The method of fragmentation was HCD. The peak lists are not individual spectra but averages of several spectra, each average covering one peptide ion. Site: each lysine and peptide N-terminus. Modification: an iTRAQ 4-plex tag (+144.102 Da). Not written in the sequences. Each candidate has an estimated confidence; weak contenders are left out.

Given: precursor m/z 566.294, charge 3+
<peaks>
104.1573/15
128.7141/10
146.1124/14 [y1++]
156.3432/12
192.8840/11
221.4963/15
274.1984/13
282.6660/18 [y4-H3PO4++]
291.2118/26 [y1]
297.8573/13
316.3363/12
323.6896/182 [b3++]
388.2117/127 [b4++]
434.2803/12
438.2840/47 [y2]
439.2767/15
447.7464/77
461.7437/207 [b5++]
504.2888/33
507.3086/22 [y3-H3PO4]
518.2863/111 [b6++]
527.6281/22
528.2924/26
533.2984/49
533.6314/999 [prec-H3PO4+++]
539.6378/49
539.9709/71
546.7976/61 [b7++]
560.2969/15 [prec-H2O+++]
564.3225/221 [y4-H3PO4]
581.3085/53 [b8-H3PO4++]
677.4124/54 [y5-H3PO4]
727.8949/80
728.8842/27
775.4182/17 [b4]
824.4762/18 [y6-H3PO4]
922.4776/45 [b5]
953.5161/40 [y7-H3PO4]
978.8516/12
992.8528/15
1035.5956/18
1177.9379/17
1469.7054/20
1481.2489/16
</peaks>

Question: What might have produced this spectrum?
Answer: NKDEFIGS[Phospho]FK
Confidence: 99%
Runners-up: -

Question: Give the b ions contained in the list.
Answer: b3, b4, b5, b6 and b7.